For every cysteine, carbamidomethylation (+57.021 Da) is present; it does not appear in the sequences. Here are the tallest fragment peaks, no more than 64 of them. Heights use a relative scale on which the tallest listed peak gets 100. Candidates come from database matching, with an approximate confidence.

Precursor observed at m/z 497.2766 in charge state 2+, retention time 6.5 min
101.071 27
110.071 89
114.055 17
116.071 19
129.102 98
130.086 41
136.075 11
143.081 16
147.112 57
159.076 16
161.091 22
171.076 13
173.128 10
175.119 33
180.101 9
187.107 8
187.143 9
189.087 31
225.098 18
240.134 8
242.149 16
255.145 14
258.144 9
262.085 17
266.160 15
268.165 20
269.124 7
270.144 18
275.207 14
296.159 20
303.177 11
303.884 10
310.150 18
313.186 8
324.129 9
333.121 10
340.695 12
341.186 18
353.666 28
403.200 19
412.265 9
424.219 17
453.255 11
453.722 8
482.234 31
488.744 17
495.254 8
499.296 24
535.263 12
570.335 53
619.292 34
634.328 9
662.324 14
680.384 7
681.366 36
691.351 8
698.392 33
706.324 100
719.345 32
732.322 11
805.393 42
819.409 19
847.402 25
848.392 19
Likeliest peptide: [Gln->pyro-Glu]-QAIQASHKK, 0.99
Formula: C43H72N14O13; Precursor mass error: -1.7 ppm; Intensity explained: 44%; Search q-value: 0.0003; From protein: Complement component C6 (C6, P13671); Position in protein: 301-309
What each peak is:
y(1) 147.112
y(2) 275.207
y(3) 412.265
y(4) 499.296
y(5) 570.335
y(6) 698.392
b(3) 296.159
b(4) 424.219
b(5) 495.254
b(7) 719.345
y(1)-H2O 129.102
y(1)-NH3 130.086
y(6)-H2O 680.384
y(6)-NH3 681.366
y(6)-H2O(2+) 340.695
y(6)-NH3(2+) 341.186
a(3) 268.165
a(7) 691.351
internal AIQ 313.186
imm. Q 101.071
imm. H 110.071

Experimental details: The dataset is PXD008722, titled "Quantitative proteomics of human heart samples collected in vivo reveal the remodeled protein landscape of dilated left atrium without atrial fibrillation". The sample was sourced from Homo sapiens. Deep label-free proteomics of cardiac biopsies taken during mitral valve surgery from patients with mitral valve regurgitation and dilated left atrium but no atrial fibrillation, comparing right atrium, left atrium and left ventricle. These runs cover only right atrial biopsies from three individuals, each pre-fractionated into 12 high-pH fractions. Conditions of this sample: material: right atrium biopsy; clinical group: mitral valve regurgitation; fraction: 12. Protein cleavage by trypsin. Precursors were fragmented using HCD; instrument: Q Exactive.